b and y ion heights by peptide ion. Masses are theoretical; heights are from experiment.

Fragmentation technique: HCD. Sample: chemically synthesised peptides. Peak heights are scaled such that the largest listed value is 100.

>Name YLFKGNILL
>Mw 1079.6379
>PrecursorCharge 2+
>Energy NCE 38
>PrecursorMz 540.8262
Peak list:
132.102 ... 42.0 "y1"
245.186 ... 28.0 "y2"
277.155 ... 53.0 "b2"
362.195 ... 2.0 "b6++"
424.223 ... 15.0 "b3"
552.318 ... 7.0 "b4"
609.340 ... 12.0 "b5"
657.429 ... 5.0 "y6"
723.382 ... 100.0 "b6"
804.498 ... 12.0 "y7"
836.466 ... 67.0 "b7"
949.551 ... 2.0 "b8"
END

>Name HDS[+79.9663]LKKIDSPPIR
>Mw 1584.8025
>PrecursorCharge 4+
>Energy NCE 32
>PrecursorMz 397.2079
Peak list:
175.119 ... 22.0 "y1"
193.132 ... 1.0 "y3++"
241.658 ... 10.0 "y4++"
253.093 ... 16.0 "b2"
288.203 ... 12.0 "y2"
385.256 ... 100.0 "y3"
395.186 ... 4.0 "b6++"
420.091 ... 1.0 "b3"
451.728 ... 3.0 "b7++"
482.309 ... 16.0 "y4"
509.242 ... 2.0 "b8++"
552.758 ... 6.0 "b9++"
569.341 ... 6.0 "y5"
661.271 ... 1.0 "b5"
END

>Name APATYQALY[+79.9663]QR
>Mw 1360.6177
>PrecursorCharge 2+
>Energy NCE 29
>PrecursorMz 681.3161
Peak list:
169.097 ... 52.0 "b2"
175.119 ... 9.0 "y1"
240.134 ... 31.0 "b3"
303.178 ... 10.0 "y2"
341.182 ... 26.0 "b4"
429.697 ... 2.0 "y6++"
504.245 ... 10.0 "b5"
511.229 ... 4.0 "y7++"
546.207 ... 38.0 "y3"
561.753 ... 4.0 "y8++"
597.271 ... 5.0 "y9++"
632.304 ... 21.0 "b6"
645.798 ... 100.0 "y10++"
659.291 ... 46.0 "y4"
703.341 ... 8.0 "b7"
730.328 ... 98.0 "y5"
816.425 ... 6.0 "b8"
858.387 ... 19.0 "y6"
1021.450 ... 87.0 "y7"
1059.455 ... 1.0 "b9"
1122.498 ... 75.0 "y8"
1193.535 ... 60.0 "y9"
1290.588 ... 3.0 "y10"
END

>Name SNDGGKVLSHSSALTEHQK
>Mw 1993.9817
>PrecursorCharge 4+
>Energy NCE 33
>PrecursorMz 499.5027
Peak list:
147.113 ... 21.0 "y1"
202.082 ... 70.0 "b2"
206.619 ... 12.0 "y3++"
275.171 ... 29.0 "y2"
317.109 ... 19.0 "b3"
321.664 ... 19.0 "y5++"
378.206 ... 11.0 "y6++"
379.860 ... 12.0 "y10+++"
408.870 ... 5.0 "y11+++"
412.230 ... 59.0 "y3"
413.725 ... 4.0 "y7++"
431.152 ... 4.0 "b5"
446.565 ... 9.0 "y12+++"
457.241 ... 15.0 "y8++"
479.588 ... 8.0 "y13+++"
498.249 ... 14.0 "b10++"
500.757 ... 21.0 "y9++"
522.286 ... 4.0 "y14+++"
541.273 ... 46.0 "y4"
541.765 ... 11.0 "b11++"
559.247 ... 7.0 "b6"
560.301 ... 48.0 "y16+++"
569.286 ... 34.0 "y10++"
574.280 ... 3.0 "b17+++"
585.281 ... 16.0 "b12++"
598.643 ... 53.0 "y17+++"
612.802 ... 60.0 "y11++"
620.799 ... 23.0 "b13++"
636.657 ... 9.0 "y18+++"
642.321 ... 100.0 "y5"
658.315 ... 12.0 "b7"
669.344 ... 37.0 "y12++"
718.878 ... 53.0 "y13++"
755.405 ... 38.0 "y6"
771.400 ... 9.0 "b8"
826.442 ... 27.0 "y7"
839.947 ... 5.0 "y16++"
858.432 ... 9.0 "b9"
897.461 ... 3.0 "y17++"
913.474 ... 40.0 "y8"
1000.506 ... 43.0 "y9"
END

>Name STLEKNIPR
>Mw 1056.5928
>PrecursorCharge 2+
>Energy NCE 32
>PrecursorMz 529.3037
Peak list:
175.119 ... 30.0 "y1"
189.087 ... 45.0 "b2"
272.172 ... 60.0 "y2"
302.171 ... 9.0 "b3"
314.200 ... 17.0 "y5++"
378.722 ... 13.0 "y6++"
385.256 ... 21.0 "y3"
431.214 ... 10.0 "b4"
435.264 ... 76.0 "y7++"
485.788 ... 35.0 "y8++"
499.299 ... 85.0 "y4"
559.309 ... 3.0 "b5"
627.394 ... 98.0 "y5"
673.352 ... 9.0 "b6"
756.436 ... 100.0 "y6"
786.436 ... 9.0 "b7"
869.520 ... 57.0 "y7"
883.488 ... 2.0 "b8"
970.568 ... 1.0 "y8"
END